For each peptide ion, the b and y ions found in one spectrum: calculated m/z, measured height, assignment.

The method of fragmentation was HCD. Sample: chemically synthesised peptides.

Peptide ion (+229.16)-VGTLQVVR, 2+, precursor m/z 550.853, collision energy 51
175.119	100	y1
274.187	12	y2
329.239	21	b1
373.256	6	y3
386.260	26	b2
487.308	86	b3
600.392	27	b4
614.398	3	y5
728.450	15	b5
772.468	3	y7

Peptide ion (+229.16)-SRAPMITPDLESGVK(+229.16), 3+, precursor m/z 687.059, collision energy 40
237.155	9	b2(2+)
272.674	1	b3(2+)
317.202	5	b1
321.200	3	b4(2+)
376.276	100	y1
386.720	23	b5(2+)
443.263	13	b6(2+)
475.344	23	y2
493.786	14	b7(2+)
532.366	28	y3
537.306	2	y8(2+)
542.313	2	b8(2+)
544.340	7	b3
599.826	54	b9(2+)
619.398	49	y4
641.393	2	b4
644.372	2	y10(2+)
656.368	5	b10(2+)
720.890	5	b11(2+)
748.440	21	y5
758.418	6	y12(2+)
772.434	20	b5
861.524	15	y6
885.518	10	b6
976.551	9	y7
986.565	9	b7
1073.604	13	y8
1198.645	13	b9

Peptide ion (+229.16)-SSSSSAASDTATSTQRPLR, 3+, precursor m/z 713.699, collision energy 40
175.119	85	y1
271.182	9	y4(2+)
288.203	4	y2
317.202	20	b1
385.256	53	y3
429.251	6	y7(2+)
479.775	7	y8(2+)
491.266	15	b3
515.294	10	y9(2+)
565.817	95	y10(2+)
578.298	30	b4
665.330	71	b5
666.847	5	y12(2+)
702.365	8	y13(2+)
736.367	100	b6
737.884	5	y14(2+)
770.463	5	y6
807.405	56	b7
824.916	8	y16(2+)
857.495	6	y7
868.432	7	y17(2+)
877.921	6	b16(2+)
894.437	17	b8
911.948	12	y18(2+)
926.448	7	b17(2+)
958.543	10	y8
982.990	24	b18(2+)
1009.464	65	b9
1029.580	6	y9
1110.511	7	b10
1130.628	10	y10
1245.655	5	y11

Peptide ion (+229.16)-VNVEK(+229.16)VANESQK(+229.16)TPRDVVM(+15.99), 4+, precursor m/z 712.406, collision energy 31
166.053	20	y1
671.393	100	b4
703.387	20	y10(2+)
705.751	20	b13(3+)
721.424	20	b9(2+)

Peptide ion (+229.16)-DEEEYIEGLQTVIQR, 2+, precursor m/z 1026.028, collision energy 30
175.119	74	y1
303.178	29	y2
345.197	93	b1
416.262	38	y3
474.240	68	b2
515.330	15	y4
603.282	73	b3
616.378	27	y5
732.325	95	b4
744.436	27	y6
857.520	8	y7
895.388	78	b5
914.542	100	y8
1008.472	70	b6
1043.584	60	y9
1137.515	65	b7
1156.668	34	y10
1194.536	22	b8
1307.620	21	b9
1319.732	36	y11
1435.679	12	b10
1448.774	21	y12
1536.727	5	b11
1577.817	14	y13
1635.795	6	b12
1706.859	13	y14
1748.879	4	b13

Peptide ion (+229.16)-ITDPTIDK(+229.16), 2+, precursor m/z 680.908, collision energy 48
343.254	64	b1
376.276	100	y1
444.302	24	b2
491.303	25	y2
559.329	75	b3
604.387	10	y3
656.382	3	b4
705.434	5	y4
757.429	4	b5
802.487	20	y5
985.540	1	b7

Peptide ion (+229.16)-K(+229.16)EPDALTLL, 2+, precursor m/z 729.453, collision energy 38
132.102	1	y1
245.186	7	y2
464.779	100	b4(2+)
500.297	52	b5(2+)
556.839	58	b6(2+)
587.428	6	b1
607.363	54	b7(2+)
663.905	10	b8(2+)
716.471	6	b2
928.550	7	b4
999.588	6	b5
1112.672	4	b6
1213.719	2	b7

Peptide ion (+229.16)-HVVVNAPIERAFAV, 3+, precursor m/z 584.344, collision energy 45
118.086	7	y1
184.118	4	b1(2+)
189.123	4	y2
233.652	8	b2(2+)
283.187	14	b3(2+)
332.721	4	b4(2+)
367.229	100	b1
389.742	3	b5(2+)
425.261	3	b6(2+)
466.298	94	b2
563.330	7	y5
565.366	48	b3
664.434	11	b4
692.373	9	y6
778.477	7	b5
805.457	11	y7
849.514	1	b6
902.509	22	y8
973.547	3	y9
1087.589	3	y10

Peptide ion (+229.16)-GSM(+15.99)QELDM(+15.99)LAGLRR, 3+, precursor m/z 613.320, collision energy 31
175.119	38	y1
416.745	100	y7(2+)
521.259	12	b3
530.800	25	y9(2+)
572.363	12	y5
649.318	12	b4
778.360	38	b5
832.421	12	b13(2+)
1006.471	50	b7

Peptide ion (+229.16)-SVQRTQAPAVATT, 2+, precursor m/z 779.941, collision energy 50
120.066	25	y1
221.113	27	y2
317.202	89	b1
416.271	100	b2
465.272	41	b6(2+)
500.790	22	b7(2+)
544.329	92	b3
549.317	47	b8(2+)
584.835	24	b9(2+)
634.370	5	b10(2+)
700.430	11	b4
801.478	32	b5
929.537	15	b6
1000.574	7	b7
1168.664	4	b9